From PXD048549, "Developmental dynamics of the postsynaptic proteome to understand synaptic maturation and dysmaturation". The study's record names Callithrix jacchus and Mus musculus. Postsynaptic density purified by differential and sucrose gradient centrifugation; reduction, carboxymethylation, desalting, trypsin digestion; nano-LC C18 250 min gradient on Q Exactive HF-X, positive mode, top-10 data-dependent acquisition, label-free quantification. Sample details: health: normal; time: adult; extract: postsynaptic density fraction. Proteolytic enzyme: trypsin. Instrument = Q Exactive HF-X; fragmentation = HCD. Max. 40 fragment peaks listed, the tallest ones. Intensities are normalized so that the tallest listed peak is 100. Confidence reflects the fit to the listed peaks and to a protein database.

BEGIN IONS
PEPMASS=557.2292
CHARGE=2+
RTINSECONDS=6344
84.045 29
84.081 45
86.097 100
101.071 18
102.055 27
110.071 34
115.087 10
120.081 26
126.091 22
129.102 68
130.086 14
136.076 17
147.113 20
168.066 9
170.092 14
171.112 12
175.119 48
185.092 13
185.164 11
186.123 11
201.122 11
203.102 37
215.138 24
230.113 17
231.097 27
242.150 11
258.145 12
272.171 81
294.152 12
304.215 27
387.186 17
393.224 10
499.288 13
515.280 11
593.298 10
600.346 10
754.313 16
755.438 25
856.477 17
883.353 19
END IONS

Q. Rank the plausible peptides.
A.
1. TEEC[+58.0055]AEAFR (99%)

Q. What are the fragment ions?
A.
84.045	immonium E-H2O
102.055	immonium E
120.081	immonium F
175.119	y1
203.102	a2
231.097	b2
393.224	y3
593.298	y5
754.313	y6
883.353	y7

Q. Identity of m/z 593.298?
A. For m/z 593.298, the assignment is y5: the last 5 residues (AEAFR), charge 1+.

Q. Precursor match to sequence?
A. Using the theoretical m/z of 557.2295, one obtains an error of -0.5 ppm.

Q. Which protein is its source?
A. L-fucose kinase (FCSK, F7FU98, Callithrix jacchus), residues 967 to 975 (shared; other genes: 1).

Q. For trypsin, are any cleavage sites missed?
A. No.